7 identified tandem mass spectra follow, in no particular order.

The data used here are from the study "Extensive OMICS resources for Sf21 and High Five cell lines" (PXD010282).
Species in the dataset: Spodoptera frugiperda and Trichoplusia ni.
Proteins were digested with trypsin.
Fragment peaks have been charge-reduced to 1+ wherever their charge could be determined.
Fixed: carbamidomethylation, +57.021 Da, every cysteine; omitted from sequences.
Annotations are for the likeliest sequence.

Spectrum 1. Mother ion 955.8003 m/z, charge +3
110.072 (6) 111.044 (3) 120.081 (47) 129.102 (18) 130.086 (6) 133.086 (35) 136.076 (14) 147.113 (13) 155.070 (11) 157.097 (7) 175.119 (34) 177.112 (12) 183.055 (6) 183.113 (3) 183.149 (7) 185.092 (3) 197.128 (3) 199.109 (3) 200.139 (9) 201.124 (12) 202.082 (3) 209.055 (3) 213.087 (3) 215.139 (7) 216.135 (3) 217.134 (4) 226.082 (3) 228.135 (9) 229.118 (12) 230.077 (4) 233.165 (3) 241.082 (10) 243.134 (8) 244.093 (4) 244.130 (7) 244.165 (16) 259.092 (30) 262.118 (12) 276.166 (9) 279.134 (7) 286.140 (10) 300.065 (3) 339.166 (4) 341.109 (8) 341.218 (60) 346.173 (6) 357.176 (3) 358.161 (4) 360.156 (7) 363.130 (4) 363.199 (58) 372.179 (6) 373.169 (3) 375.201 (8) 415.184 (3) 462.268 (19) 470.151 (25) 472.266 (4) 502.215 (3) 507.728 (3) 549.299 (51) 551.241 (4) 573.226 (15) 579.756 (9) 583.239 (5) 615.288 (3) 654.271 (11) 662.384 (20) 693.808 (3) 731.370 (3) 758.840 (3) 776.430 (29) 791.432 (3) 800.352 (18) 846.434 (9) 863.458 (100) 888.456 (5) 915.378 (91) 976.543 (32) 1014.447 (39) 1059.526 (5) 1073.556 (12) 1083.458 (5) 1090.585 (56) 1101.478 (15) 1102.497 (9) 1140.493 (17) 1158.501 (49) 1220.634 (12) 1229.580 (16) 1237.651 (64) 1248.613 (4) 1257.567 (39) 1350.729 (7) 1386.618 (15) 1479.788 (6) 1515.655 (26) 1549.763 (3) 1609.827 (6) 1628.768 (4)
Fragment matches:
175.119: y(1) +R
276.166: y(2) +T
363.199: y(3) +S
462.268: y(4) +V
549.299: y(5) +S
662.384: y(6) +L
776.430: y(7) +N
863.458: y(8) +S
976.543: y(9) +L
1090.585: y(10) +N
1237.651: y(11) +F
1350.729: y(12) +L
1479.788: y(13) +E
573.226: b(5)
800.352: b(7) +LN
915.378: b(8) +D
1014.447: b(9) +V
507.728: b(9)(2+)
1101.478: b(10) +S
551.241: b(10)(2+)
1158.501: b(11) +G
579.756: b(11)(2+)
1257.567: b(12) +V
1386.618: b(13) +E
693.808: b(13)(2+)
1515.655: b(14) +E
1102.497: b(20)(2+)
346.173: y(3)-NH3
846.434: y(8)-NH3
1073.556: y(10)-NH3
1220.634: y(11)-NH3
1140.493: b(11)-H2O
1229.580: a(12)
129.102: GV-CO internal
157.097: GV internal
183.113: LS-H2O internal
200.139: LN-CO internal
201.124: LS internal
202.082: SN internal
215.139: EL-CO internal
228.135: LN internal
229.118: DL internal
230.077: ND internal
241.082: EE-H2O internal
243.134: EL internal
244.130: VSG internal
259.092: EE internal
262.118: FN internal
286.140: GVE internal
358.161: VEE internal
372.179: EEL internal
373.169: SGVE internal
375.201: LFN internal
415.184: GVEE internal
120.081: immonium F
Suggested sequence: DARDDLNDVSGVEELFNLSNLSVSTR
Assignment confidence: secure, 99%
Modified residues: none
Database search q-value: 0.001
Residues the ladder does not order: D1-D5, L6-N7

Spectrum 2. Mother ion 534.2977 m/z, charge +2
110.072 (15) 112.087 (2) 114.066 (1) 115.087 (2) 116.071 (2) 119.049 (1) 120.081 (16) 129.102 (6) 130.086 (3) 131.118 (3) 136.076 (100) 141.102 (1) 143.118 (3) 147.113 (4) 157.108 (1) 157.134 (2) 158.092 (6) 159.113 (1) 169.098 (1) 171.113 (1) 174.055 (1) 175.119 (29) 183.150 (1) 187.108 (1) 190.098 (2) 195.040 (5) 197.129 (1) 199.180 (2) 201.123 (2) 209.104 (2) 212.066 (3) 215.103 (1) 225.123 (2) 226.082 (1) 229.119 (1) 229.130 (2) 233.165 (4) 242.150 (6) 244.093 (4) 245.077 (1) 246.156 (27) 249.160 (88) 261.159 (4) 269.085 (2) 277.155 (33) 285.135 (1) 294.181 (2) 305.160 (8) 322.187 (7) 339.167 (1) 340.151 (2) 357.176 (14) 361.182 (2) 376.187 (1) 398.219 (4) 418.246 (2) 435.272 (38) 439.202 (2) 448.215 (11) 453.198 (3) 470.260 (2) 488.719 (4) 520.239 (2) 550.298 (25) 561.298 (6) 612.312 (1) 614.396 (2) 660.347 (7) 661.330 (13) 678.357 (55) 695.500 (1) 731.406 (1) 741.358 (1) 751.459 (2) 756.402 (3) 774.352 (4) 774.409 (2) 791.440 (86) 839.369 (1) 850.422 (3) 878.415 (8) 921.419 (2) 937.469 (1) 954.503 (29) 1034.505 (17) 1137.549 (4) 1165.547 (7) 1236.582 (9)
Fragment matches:
175.119: y(1) +R
322.187: y(2) +F
435.272: y(3) +L
550.298: y(4) +D
678.357: y(5) +Q
791.440: y(6) +I
954.503: y(7) +Y
277.155: b(2) +LY
157.108: y(1)-H2O
158.092: y(1)-NH3
305.160: y(2)-NH3
418.246: y(3)-NH3
660.347: y(5)-H2O
661.330: y(5)-NH3
774.409: y(6)-NH3
937.469: y(7)-NH3
249.160: a(2)
201.123: DL-CO internal
229.119: DL internal
233.165: LF-CO internal
242.150: IQ internal
244.093: QD internal
261.159: LF internal
357.176: IQD internal
376.187: DLF internal
470.260: IQDL internal
520.239: YIQD internal
112.087: immonium R-NH3
120.081: immonium F
136.076: immonium Y
Suggested sequence: LYIQDLFR
Assignment confidence: probable, 85%
Could also be: LYIQDIFR (outside chance, 15%)
Modified residues: none
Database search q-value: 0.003
Residues the ladder does not order: none

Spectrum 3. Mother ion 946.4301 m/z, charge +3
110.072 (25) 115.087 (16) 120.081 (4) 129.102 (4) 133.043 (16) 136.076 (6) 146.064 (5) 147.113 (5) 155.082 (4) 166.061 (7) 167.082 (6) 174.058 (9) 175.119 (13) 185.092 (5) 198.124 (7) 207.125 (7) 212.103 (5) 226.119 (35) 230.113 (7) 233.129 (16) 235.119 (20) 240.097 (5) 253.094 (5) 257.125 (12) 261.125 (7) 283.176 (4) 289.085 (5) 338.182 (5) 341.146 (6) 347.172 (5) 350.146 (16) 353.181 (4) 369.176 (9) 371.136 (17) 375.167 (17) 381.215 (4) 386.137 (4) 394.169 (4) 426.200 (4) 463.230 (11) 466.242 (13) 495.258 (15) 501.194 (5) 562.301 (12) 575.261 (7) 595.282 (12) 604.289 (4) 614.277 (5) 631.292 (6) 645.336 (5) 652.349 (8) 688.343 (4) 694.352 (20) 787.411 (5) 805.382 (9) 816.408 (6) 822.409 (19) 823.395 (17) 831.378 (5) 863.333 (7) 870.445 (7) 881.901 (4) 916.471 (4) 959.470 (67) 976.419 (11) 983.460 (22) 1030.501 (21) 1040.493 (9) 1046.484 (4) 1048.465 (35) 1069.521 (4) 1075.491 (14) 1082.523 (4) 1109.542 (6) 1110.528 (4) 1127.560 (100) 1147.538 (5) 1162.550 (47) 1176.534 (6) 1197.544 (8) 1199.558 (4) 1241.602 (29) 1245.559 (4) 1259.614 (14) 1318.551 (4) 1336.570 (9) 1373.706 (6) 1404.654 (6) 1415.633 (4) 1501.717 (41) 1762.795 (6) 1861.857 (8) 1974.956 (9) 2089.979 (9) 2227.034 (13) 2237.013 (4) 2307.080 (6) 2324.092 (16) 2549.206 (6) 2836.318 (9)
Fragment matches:
175.119: y(1) +R
338.182: y(2) +Y
466.242: y(3) +Q
595.282: y(4) +E
694.352: y(5) +V
822.409: y(6) +Q
959.470: y(7) +H
1030.501: y(8) +A
1127.560: y(9) +P
1241.602: y(10) +N
1404.654: y(11) +Y
1501.717: y(12) +P
831.378: y(13)(2+) +C
1762.795: y(14) +T
881.901: y(14)(2+)
1861.857: y(15) +V
1974.956: y(16) +L
2089.979: y(17) +D
2227.034: y(18) +H
2324.092: y(19) +P
1162.550: y(19)(2+)
2549.206: y(21) +PQ
174.058: b(1) +[Acetyl]-M
289.085: b(2) +D
386.137: b(3) +P
863.333: b(7)
976.419: b(8) +L
1075.491: b(9) +V
1176.534: b(10) +T
1336.570: b(11) +C
805.382: y(6)-NH3
1109.542: y(9)-H2O
1110.528: y(9)-NH3
2307.080: y(19)-NH3
1318.551: b(11)-H2O
146.064: a(1)
198.124: PQ-CO internal
207.125: PH-CO internal
212.103: NP internal
226.119: PQ internal
233.129: PY-CO internal
235.119: PH internal
253.094: HD internal
261.125: PY internal
341.146: DPQ internal
350.146: PHD internal
375.167: PYN internal
463.230: PHDL internal
562.301: PHDLV internal
575.261: PQPHD internal
688.343: PQPHDL internal
110.072: immonium H
133.043: immonium C(cam)
136.076: immonium Y
Suggested sequence: [Acetyl]-MDPQPHDLVTCPYNPAHQVEQYR
Assignment confidence: secure, 99%
Modified residues: acetylation on the N-terminus
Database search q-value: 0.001
Residues the ladder does not order: none

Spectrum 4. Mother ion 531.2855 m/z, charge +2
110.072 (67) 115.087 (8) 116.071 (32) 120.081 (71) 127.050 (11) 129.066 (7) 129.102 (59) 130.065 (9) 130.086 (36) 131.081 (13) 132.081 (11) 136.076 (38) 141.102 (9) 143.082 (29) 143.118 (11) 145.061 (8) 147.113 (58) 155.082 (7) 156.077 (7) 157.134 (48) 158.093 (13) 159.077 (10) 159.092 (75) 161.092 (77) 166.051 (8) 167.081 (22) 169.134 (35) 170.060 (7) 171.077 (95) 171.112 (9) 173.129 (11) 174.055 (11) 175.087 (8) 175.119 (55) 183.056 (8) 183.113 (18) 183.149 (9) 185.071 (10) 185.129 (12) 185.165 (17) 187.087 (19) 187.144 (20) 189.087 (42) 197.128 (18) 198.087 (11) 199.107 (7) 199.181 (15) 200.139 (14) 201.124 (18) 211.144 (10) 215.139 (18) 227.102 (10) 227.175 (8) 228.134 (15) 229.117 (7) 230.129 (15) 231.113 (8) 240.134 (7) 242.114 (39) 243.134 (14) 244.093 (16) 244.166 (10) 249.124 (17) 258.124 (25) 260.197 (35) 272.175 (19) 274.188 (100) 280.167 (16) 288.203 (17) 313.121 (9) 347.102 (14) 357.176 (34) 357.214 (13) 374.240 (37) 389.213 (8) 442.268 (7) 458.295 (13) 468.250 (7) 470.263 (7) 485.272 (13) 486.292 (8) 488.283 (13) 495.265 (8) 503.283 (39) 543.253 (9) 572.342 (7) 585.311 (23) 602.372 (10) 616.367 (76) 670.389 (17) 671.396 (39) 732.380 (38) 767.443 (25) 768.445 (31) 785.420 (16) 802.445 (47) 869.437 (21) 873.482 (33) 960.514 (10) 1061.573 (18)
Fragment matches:
147.113: y(1) +K
260.197: y(2) +L
374.240: y(3) +N
503.283: y(4) +E
616.367: y(5) +L
802.445: y(6) +W
873.482: y(7) +A
960.514: y(8) +S
189.087: b(2) +TS
129.102: y(1)-H2O
130.086: y(1)-NH3
357.214: y(3)-NH3
485.272: y(4)-H2O
785.420: y(6)-NH3
171.077: b(2)-H2O
242.114: b(3)-H2O
161.092: a(2)
357.176: LEN internal
470.263: LENL internal
543.253: WLEN internal
159.092: immonium W
Suggested sequence: TSAWLENLK
Assignment confidence: secure, 99%
Modified residues: none
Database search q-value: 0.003
Residues the ladder does not order: none

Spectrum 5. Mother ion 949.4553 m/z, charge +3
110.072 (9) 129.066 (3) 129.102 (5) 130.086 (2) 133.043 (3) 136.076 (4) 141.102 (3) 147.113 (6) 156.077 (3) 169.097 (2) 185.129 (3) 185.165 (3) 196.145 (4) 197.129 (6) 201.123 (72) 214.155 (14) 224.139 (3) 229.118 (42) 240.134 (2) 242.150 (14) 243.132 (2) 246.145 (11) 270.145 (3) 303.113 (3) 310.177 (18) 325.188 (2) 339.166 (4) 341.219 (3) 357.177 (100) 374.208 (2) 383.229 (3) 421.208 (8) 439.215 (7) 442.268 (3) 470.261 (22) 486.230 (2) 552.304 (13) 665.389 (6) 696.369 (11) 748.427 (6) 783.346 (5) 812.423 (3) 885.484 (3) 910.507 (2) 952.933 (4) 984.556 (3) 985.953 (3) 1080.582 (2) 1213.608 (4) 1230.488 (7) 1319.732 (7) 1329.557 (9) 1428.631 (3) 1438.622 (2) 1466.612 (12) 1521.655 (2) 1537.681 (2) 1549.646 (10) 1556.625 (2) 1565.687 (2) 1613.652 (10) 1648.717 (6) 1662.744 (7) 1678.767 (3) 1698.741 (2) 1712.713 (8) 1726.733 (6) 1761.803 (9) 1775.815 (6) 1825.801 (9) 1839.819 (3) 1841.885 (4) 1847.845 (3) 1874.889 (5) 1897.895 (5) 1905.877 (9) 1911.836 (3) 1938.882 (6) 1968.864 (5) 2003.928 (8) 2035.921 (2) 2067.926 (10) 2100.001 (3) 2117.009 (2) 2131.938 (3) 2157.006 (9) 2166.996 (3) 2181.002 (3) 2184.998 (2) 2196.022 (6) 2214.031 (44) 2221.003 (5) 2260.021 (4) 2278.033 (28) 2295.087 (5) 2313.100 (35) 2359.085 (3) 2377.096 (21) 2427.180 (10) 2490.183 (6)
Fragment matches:
147.113: y(1) +K
310.177: y(2) +Y
439.215: y(3) +E
552.304: y(4) +L
665.389: y(5) +I
2221.003: y(18)
2278.033: y(19) +G
2377.096: y(20) +V
2490.183: y(21) +I
229.118: b(2) +DI
357.177: b(3) +Q
470.261: b(4) +I
812.423: b(8)
1897.895: b(17)
129.102: y(1)-H2O
130.086: y(1)-NH3
421.208: y(3)-H2O
748.427: y(6)-CH4SO
885.484: y(7)-CH4SO
984.556: y(8)-CH4SO
2100.001: y(17)-CH4SO
2157.006: y(18)-CH4SO
2214.031: y(19)-CH4SO
2260.021: y(19)-H2O
2313.100: y(20)-CH4SO
2359.085: y(20)-H2O
339.166: b(3)-H2O
201.123: a(2)
442.268: a(4)
214.155: IQ-CO internal
242.150: IQ internal
243.132: LE internal
341.219: QIV internal
374.208: M[Oxidation]IL internal
486.230: VRDD internal
110.072: immonium H
136.076: immonium Y
Suggested sequence: DIQIVGGEENEEVRDDVHM[Oxidation]ILEYK
Assignment confidence: secure, 99%
Modified residues: oxidation on M19
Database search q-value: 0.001
Residues the ladder does not order: D1-I2, G7-E8, E9-V17, H18-M19

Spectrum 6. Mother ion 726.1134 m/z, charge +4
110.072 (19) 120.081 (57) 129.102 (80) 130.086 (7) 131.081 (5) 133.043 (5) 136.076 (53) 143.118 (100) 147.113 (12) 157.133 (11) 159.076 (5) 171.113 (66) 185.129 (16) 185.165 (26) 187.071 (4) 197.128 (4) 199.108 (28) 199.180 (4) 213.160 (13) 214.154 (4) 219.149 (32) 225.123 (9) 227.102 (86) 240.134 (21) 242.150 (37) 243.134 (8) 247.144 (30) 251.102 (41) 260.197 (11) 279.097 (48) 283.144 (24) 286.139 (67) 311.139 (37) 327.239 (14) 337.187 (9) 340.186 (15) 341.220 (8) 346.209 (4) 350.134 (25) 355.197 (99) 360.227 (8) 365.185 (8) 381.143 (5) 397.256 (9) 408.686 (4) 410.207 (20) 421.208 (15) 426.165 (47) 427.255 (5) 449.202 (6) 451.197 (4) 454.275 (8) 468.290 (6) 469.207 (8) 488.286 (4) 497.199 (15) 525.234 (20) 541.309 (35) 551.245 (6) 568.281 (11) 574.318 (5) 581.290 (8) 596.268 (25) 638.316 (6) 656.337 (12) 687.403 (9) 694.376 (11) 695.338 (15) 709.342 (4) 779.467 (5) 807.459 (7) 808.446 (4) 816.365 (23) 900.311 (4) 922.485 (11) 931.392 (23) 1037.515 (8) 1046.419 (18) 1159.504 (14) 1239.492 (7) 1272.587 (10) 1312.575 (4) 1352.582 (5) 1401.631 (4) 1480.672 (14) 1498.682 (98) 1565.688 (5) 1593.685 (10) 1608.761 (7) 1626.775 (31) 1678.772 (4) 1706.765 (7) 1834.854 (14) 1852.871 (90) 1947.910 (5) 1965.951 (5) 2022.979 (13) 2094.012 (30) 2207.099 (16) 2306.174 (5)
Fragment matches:
147.113: y(1) +K
260.197: y(2) +L
397.256: y(3) +H
454.275: y(4) +G
541.309: y(5) +S
656.337: y(6) +D
816.365: y(7) +C
408.686: y(7)(2+)
931.392: y(8) +D
311.139: y(8)(3+)
1046.419: y(9) +D
1159.504: y(10) +L
1272.587: y(11) +L
1401.631: y(12) +E
1498.682: y(13) +P
1626.775: y(14) +K
1852.871: y(16) +PE
1965.951: y(17) +L
2022.979: y(18) +G
2094.012: y(19) +A
2207.099: y(20) +I
2306.174: y(21) +V
171.113: b(2) +VA
286.139: b(3) +D
449.202: b(4) +Y
596.268: b(5) +F
695.338: b(6) +V
129.102: y(1)-H2O
130.086: y(1)-NH3
1480.672: y(13)-H2O
1608.761: y(14)-H2O
1834.854: y(16)-H2O
143.118: a(2)
421.208: a(4)
157.133: IA-CO internal
159.076: AD-CO internal
185.129: IA internal
185.165: VI-CO internal
187.071: AD internal
199.108: PE-CO internal
213.160: VI internal
219.149: FV-CO internal
225.123: EL-H2O internal
227.102: PE internal
242.150: IAG internal
243.134: EL internal
247.144: FV internal
251.102: DY-CO internal
279.097: DY internal
337.187: PEK-H2O internal
340.186: LPE internal
341.220: VIAG internal
350.134: ADY internal
355.197: PEK internal
360.227: FVI internal
410.207: YFV internal
426.165: DYF internal
497.199: ADYF internal
525.234: DYFV internal
581.290: PEKPE internal
694.376: PEKPEL internal
110.072: immonium H
120.081: immonium F
133.043: immonium C(cam)
136.076: immonium Y
Suggested sequence: VADYFVIAGLPEKPELLDDCDSGHLK
Assignment confidence: secure, 99%
Modified residues: only the fixed ones
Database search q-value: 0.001
Residues the ladder does not order: V1-A2, P11-E12

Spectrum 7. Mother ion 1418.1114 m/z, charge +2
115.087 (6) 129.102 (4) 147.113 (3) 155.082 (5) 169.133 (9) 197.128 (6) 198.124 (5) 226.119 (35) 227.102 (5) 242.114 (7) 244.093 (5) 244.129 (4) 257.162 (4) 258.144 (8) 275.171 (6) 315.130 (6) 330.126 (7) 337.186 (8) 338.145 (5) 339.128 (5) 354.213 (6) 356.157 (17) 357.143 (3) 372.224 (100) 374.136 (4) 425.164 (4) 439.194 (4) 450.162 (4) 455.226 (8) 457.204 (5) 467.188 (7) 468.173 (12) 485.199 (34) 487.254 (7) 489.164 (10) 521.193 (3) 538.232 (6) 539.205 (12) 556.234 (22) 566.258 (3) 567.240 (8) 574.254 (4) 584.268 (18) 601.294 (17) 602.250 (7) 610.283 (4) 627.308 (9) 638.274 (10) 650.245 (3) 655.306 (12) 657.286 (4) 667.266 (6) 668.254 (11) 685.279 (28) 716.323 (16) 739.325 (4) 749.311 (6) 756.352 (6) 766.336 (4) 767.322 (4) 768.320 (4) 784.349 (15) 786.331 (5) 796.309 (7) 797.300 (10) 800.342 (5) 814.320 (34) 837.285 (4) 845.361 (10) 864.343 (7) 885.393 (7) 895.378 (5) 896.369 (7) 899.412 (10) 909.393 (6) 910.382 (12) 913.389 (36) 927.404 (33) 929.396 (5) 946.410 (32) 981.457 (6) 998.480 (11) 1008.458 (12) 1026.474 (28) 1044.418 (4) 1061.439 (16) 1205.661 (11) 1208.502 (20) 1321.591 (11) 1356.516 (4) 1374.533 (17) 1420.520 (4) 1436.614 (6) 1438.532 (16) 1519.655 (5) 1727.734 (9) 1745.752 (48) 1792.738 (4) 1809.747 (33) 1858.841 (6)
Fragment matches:
147.113: y(1) +K
275.171: y(2) +Q
372.224: y(3) +P
487.254: y(4) +D
601.294: y(5) +N
716.323: y(6) +D
845.361: y(7) +E
946.410: y(8) +T
1061.439: y(9) +D
1208.502: y(10) +F
1321.591: y(11) +I
1436.614: y(12) +D
1809.747: y(15) +PEM[Oxidation]
197.128: b(2) +VP
455.226: b(5) +GSN
584.268: b(6) +E
655.306: b(7) +A
784.349: b(8) +E
913.389: b(9) +E
1026.474: b(10) +L
129.102: y(1)-H2O
257.162: y(2)-H2O
258.144: y(2)-NH3
354.213: y(3)-H2O
1044.418: y(9)-NH3
1519.655: y(13)-CH4SO
1745.752: y(15)-CH4SO
1858.841: y(16)-CH4SO
566.258: b(6)-H2O
567.240: b(6)-NH3
638.274: b(7)-NH3
766.336: b(8)-H2O
767.322: b(8)-NH3
895.378: b(9)-H2O
896.369: b(9)-NH3
1008.458: b(10)-H2O
169.133: a(2)
627.308: a(7)
756.352: a(8)
885.393: a(9)
998.480: a(10)
155.082: PG internal
198.124: PQ-CO internal
226.119: PQ internal
227.102: PE internal
242.114: PGS internal
244.093: NE internal
315.130: NEA internal
356.157: PGSN internal
374.136: PEM[Oxidation] internal
485.199: PGSNE internal
489.164: PEM[Oxidation]D internal
556.234: PGSNEA internal
602.250: PEM[Oxidation]DI internal
Suggested sequence: VPGSNEAEELPEM[Oxidation]DIFDTEDNDPQK
Assignment confidence: secure, 99%
Modified residues: oxidation on M13
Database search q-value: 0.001
Residues the ladder does not order: V1-P2, G3-N5, P11-M13